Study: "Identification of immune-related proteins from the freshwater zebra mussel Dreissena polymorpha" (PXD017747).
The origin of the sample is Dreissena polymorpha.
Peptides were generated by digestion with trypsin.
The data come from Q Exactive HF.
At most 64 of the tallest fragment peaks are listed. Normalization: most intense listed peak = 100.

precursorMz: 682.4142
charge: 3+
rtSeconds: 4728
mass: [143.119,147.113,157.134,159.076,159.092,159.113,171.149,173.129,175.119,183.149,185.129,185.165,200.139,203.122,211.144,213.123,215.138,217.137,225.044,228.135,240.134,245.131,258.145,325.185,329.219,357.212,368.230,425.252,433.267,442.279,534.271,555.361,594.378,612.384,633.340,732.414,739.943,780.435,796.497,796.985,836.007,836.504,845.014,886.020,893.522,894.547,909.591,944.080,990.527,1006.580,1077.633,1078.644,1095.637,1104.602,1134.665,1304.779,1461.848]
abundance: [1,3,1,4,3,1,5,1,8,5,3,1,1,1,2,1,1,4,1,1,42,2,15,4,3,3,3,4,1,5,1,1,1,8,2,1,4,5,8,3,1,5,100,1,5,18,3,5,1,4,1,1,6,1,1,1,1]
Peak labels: 175.119 -> y1; 442.279 -> y4; 555.361 -> y5; 612.384 -> y6; 796.497 -> y8; 909.591 -> y9; 739.943 -> y14++; 845.014 -> y16++; 894.547 -> y17++; 944.080 -> y18++; 159.076 -> b2; 258.145 -> b3; 357.212 -> b4; 368.230 -> y3-NH3; 425.252 -> y4-NH3; 1077.633 -> y11-H2O; 1461.848 -> y14-NH3; 836.007 -> y16-H2O++; 836.504 -> y16-NH3++; 240.134 -> b3-H2O; 329.219 -> a4; 157.134 -> int(IA-CO); 183.149 -> int(PI-CO); 185.129 -> int(IA); 200.139 -> int(IN-CO); 211.144 -> int(PI); 228.135 -> int(IN); 325.185 -> int(PIN); 1078.644 -> y11-H2O 13C
Likeliest peptide: ASVVPINLRGEIIAGLGPLR
Estimated confidence: 0.99
Formula: C92H161N27O25
Backbone bonds with an ion: 10 of 19
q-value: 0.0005
Protein match: Chitin-binding type-2 domain-containing protein (DPMN_064731, A0A9D4CE42)
Location: 1732-1751
Measured neutral mass: 2044.221 Da
Stretches of unproven order: A1-S2, P5-I6, N7-E11, I13-A14, G17-L19